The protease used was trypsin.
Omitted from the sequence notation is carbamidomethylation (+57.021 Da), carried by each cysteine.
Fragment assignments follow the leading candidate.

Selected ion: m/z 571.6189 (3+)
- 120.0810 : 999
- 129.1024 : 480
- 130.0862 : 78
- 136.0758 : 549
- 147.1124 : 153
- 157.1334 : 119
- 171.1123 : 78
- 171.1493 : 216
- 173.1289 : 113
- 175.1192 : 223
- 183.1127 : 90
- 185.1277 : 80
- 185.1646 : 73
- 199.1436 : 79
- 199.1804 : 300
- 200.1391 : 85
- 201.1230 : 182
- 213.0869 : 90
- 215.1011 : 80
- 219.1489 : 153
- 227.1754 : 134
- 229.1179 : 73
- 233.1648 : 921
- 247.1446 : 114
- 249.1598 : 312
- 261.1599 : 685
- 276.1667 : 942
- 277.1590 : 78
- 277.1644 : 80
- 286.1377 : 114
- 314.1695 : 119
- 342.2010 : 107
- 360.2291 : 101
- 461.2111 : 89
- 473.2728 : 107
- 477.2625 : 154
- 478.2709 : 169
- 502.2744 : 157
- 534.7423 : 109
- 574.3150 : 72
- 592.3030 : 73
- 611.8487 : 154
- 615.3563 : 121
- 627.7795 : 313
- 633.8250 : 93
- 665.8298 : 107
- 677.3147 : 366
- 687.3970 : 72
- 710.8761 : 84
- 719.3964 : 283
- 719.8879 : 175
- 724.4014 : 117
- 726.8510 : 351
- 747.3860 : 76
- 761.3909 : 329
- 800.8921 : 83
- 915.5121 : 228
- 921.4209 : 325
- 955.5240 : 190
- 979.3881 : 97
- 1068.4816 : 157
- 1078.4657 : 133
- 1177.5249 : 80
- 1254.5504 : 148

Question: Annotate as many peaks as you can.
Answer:
y1 175.1192
y2 276.1667
y7 761.3909
y8 921.4209
y8++ 461.2111
y9 1068.4816
y9++ 534.7423
y11 1254.5504
y11++ 627.7795
y12++ 677.3147
y13++ 726.8510
b2 261.1599
b3 360.2291
b11-NH3 1177.5249
a2 233.1648
VV-CO internal 171.1493
VV internal 199.1436
VD internal 215.1011
FV-CO internal 219.1489
FV internal 247.1446
VDA internal 286.1377
VVD internal 314.1695
F immonium 120.0810

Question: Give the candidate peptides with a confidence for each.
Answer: LFVVDAFCGANKDTR (confidence 0.99)